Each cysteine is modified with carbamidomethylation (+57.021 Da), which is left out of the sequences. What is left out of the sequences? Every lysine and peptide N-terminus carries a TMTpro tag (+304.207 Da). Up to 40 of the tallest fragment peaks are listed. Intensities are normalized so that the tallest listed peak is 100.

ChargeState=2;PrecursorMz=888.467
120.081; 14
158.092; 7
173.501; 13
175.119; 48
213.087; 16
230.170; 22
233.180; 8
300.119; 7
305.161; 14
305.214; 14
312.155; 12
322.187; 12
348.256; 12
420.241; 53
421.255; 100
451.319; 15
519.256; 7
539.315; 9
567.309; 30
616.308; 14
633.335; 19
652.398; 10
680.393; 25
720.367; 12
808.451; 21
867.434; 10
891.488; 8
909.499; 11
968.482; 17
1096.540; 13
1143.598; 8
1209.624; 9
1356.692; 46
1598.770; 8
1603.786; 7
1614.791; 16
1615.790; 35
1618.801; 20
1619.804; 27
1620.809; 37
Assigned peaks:
* 175.119 = y1 +R
* 322.187 = y2 +F
* 421.255 = y3 +V
* 633.335 = y5 +PD
* 720.367 = y6 +S
* 867.434 = y7 +F
* 968.482 = y8 +T
* 1096.540 = y9 +Q
* 1209.624 = y10 +L
* 1356.692 = y11 +F
* 420.241 = b1 +D
* 567.309 = b2 +F
* 680.393 = b3 +L
* 808.451 = b4 +Q
* 909.499 = b5 +T
* 1143.598 = b7 +FS
* 158.092 = y1-NH3
* 305.161 = y2-NH3
* 519.256 = y4-NH3
* 616.308 = y5-NH3
* 891.488 = b5-H2O
* 539.315 = a2
* 652.398 = a3
* 213.087 = int(PD)
* 300.119 = int(SPD)
* 312.155 = int(PDV)
* 120.081 = imm(F)
* 305.214 = intact tag
Peptide: DFLQTFSPDVFR, probability 0.99
Modifications: only the fixed ones
Molecular formula: C77[13C]7H123N17[15N]2O23
Theoretical neutral mass: 1774.9215 Da
Bond coverage: 10 of 11
Stretches of unproven order: P8-D9

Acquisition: The sample originates from Rattus norvegicus. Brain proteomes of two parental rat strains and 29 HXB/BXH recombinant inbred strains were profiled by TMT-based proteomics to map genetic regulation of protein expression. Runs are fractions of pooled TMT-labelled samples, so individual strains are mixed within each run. The sample: material: whole brain. Protease: trypsin. Acquired on Orbitrap Fusion with HCD.